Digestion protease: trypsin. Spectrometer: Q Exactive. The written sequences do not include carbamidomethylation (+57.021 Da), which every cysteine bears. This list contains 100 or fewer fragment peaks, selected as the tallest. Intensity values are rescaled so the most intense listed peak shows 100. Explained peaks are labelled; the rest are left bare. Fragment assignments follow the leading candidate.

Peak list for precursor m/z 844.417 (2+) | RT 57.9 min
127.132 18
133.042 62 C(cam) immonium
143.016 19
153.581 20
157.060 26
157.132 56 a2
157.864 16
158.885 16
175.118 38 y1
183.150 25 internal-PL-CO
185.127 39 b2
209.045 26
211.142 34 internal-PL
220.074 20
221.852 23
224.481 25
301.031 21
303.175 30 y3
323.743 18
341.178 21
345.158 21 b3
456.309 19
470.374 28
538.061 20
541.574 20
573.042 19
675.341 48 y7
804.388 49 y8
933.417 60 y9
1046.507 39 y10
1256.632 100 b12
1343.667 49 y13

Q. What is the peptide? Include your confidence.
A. AICSPLLEEGSVEGAR
Confidence: near certain, 99%

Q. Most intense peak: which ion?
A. Assignment for m/z 1256.632: b12, i.e. the first 12 residues (AICSPLLEEGSV), charge 1+.

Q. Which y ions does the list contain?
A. y1, y3, y7, y8, y9, y10 and y13.

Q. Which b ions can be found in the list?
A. b2, b3 and b12.